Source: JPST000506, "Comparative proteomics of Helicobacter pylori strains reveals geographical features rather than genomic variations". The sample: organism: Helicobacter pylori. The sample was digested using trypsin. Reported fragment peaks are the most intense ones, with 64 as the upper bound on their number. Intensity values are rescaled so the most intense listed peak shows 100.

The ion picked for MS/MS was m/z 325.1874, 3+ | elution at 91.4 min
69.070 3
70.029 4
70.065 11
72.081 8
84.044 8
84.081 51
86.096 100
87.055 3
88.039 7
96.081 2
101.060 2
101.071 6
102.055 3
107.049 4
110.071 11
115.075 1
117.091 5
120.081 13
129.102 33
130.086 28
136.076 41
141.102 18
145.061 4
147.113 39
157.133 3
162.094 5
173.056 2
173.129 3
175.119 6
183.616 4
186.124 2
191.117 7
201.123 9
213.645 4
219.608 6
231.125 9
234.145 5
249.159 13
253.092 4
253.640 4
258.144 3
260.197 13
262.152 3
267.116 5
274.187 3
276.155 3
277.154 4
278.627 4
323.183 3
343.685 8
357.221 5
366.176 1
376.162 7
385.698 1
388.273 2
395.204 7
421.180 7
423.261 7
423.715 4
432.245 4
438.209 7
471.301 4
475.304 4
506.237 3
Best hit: (cam)-KHDLYIK (prob. 50%); K(cam)HDLYIK (prob. 20%); KH(cam)DLYIK (prob. 15%)
Too few site-determining ions to place the modification firmly.
Protein match: tRNA-specific 2-thiouridylase MnmA (mnmA, O25893)
Position in protein: 40-46
Organism: Helicobacter pylori
Peaks accounted for (top candidate): y1 = 147.113, y2 = 260.197, y3 = 423.261, b1 = 186.124, b2 = 323.183, b2(2+) = 162.094, b3 = 438.209, b3(2+) = 219.608, y1-H2O = 129.102, y1-NH3 = 130.086, b3-NH3 = 421.180, int. LY-CO = 249.159, int. HD = 253.092, int. LY = 277.154, int. HDL = 366.176, K-NH3 immonium = 84.081, L/I immonium = 86.096, D immonium = 88.039, H immonium = 110.071, Y immonium = 136.076